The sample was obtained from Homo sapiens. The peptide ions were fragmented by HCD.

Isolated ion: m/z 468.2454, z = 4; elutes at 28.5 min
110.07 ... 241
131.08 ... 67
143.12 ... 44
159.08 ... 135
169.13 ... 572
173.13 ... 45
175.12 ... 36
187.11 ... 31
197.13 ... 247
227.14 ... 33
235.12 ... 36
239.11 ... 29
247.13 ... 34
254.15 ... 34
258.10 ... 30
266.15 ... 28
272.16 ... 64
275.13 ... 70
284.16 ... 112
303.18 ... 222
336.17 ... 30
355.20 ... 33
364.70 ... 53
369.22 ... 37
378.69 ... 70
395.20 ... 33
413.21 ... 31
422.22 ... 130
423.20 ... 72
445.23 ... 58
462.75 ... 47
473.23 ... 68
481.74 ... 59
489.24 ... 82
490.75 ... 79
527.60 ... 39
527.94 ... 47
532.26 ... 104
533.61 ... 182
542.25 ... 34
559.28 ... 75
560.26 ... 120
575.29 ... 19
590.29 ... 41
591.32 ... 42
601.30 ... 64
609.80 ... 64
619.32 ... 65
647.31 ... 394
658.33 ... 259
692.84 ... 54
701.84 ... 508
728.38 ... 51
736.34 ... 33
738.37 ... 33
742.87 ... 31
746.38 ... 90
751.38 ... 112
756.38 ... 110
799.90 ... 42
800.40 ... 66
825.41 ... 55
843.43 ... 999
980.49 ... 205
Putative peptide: TGIPVSPTHHPVGTGEQR - secure
PTMs: none
Calculated monoisotopic mass: 1868.9493 Da
Precursor error: +1.7 ppm
Explained intensity: 84%
Backbone bonds with an ion: 15 of 17
Protein: Zinc finger protein 704 (ZNF704, Q6ZNC4)
Residues: 341-358
Organism: Homo sapiens
Precursor neutral mass: 1868.952 Da
Peak identities: 843.43 -> y8; 169.13 -> internal-PV-CO; 701.84 -> y13(2+); 647.31 -> y6; 658.33 -> y12(2+); 197.13 -> internal-PV; 110.07 -> Imm-H; 303.18 -> y2; 980.49 -> y9; 533.61 -> y15(3+); 159.08 -> b2; 422.22 -> y8(2+); 284.16 -> internal-PVS; 751.38 -> y14(2+); 746.38 -> y7; 489.24 -> y4; 490.75 -> y9(2+); 559.28 -> y10(2+); 423.20 -> internal-SPTH; 275.13 -> internal-HH; 473.23 -> internal-PTHH; 131.08 -> a2; 800.40 -> y15(2+) M+1; 619.32 -> internal-PVSPTH; 272.16 -> b3; 609.80 -> y11(2+); 481.74 -> y9-H2O(2+); 825.41 -> y8-H2O; 692.84 -> y13-H2O(2+); 799.90 -> y15(2+); 590.29 -> y5; 369.22 -> b4; 175.12 -> y1; 235.12 -> internal-HP; 254.15 -> b3-H2O; 247.13 -> internal-HH-CO; 355.20 -> internal-PVGT; 413.21 -> y8-H2O(2+); 187.11 -> internal-VS; 336.17 -> internal-PTH; 239.11 -> internal-TH; 266.15 -> internal-PVS-H2O